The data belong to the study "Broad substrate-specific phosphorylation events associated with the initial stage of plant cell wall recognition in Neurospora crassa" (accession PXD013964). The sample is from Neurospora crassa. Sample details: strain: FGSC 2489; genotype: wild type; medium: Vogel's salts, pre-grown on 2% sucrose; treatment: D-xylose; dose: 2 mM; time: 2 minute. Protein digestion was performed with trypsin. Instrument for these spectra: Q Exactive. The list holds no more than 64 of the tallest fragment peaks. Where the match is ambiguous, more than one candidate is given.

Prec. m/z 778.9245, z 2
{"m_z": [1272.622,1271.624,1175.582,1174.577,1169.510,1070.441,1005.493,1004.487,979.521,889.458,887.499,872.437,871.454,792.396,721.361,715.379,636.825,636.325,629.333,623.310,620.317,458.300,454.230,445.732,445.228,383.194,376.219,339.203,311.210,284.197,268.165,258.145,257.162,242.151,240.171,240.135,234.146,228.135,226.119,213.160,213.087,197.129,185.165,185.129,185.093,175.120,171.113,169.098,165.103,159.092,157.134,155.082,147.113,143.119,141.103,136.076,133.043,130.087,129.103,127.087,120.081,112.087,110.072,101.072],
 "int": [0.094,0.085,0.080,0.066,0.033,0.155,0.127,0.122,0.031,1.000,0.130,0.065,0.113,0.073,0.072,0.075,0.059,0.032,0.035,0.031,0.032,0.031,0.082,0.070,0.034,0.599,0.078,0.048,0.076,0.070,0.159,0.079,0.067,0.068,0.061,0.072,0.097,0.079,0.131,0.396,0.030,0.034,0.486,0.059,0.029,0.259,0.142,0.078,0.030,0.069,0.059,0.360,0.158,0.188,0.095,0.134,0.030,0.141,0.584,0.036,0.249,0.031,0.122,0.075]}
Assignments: 147.113 -> y1+ +K | 234.146 -> y2+ +S | 376.219 -> y4+ +AA | 887.499 -> y9+ | 171.113 -> b2+ +GL | 242.151 -> b3+ +A | 129.103 -> y1-H2O+ | 130.087 -> y1-NH3+ | 143.119 -> a2+
Interpretation: GLAGGGSGIGNINLAASK
Assignment confidence: 90%
Chemical formula: C65H113N21O23
Monoisotopic mass: 1555.8318 Da
Backbone bonds with an ion: 6 of 17
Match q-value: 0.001
Protein match: Pre-mRNA splicing factor (NCU02716, Q7SGD3)
Residues: 507-524
Species: Neurospora crassa
Order not fixed by the main ion series: G1-L2, G4-I9, G10-L14